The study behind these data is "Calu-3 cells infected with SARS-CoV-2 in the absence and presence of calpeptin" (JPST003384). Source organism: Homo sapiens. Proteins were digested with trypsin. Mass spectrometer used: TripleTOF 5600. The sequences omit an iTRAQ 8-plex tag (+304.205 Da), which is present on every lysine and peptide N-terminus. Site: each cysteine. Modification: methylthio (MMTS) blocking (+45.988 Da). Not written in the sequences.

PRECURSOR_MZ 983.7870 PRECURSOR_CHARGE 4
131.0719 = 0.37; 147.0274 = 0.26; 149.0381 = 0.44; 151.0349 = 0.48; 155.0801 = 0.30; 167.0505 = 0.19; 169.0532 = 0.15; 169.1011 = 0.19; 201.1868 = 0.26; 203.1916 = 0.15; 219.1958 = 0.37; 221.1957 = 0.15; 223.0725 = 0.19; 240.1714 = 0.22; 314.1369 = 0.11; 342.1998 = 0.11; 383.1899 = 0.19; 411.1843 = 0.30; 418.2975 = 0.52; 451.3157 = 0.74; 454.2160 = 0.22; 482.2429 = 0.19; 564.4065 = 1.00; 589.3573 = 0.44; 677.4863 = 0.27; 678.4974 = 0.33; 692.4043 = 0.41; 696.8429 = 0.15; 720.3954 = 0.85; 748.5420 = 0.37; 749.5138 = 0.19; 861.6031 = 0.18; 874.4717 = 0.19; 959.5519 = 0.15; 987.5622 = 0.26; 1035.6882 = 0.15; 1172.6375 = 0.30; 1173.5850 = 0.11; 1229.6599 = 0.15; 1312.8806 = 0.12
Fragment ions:
m/z 451.3157: y1 +K
m/z 564.4065: y2 +L
m/z 677.4863: y3 +L
m/z 861.6031: y5 +LA
m/z 1035.6882: y7 +SS
m/z 418.2975: b1 +L
m/z 589.3573: b4 +GGG
m/z 720.3954: b5 +M
m/z 874.4717: b7 +PG
m/z 987.5622: b8 +L
m/z 1172.6375: b10 +GQ
m/z 1229.6599: b11 +G
m/z 692.4043: a5
m/z 155.0801: internal PG
m/z 314.1369: internal PTD
m/z 383.1899: internal PAVD
m/z 411.1843: internal PPTD
Proposed peptide: LGGGMPGLGQGPPTDAPAVDTAEQVYISSLALLK
ID confidence: highly likely
Modified residues: only the fixed ones; Elemental formula: C161[13C]14H287N43[15N]2O54S; Theoretical neutral mass: 3931.1226 Da; Cleavages seen: 12 of 33; From protein: 26S proteasome non-ATPase regulatory subunit 14 (PSMD14, O00487); Neutral mass: 3931.119 Da; Order not shown by the fragments: P6-G7, G9-Q10, P12-I27, L30-A31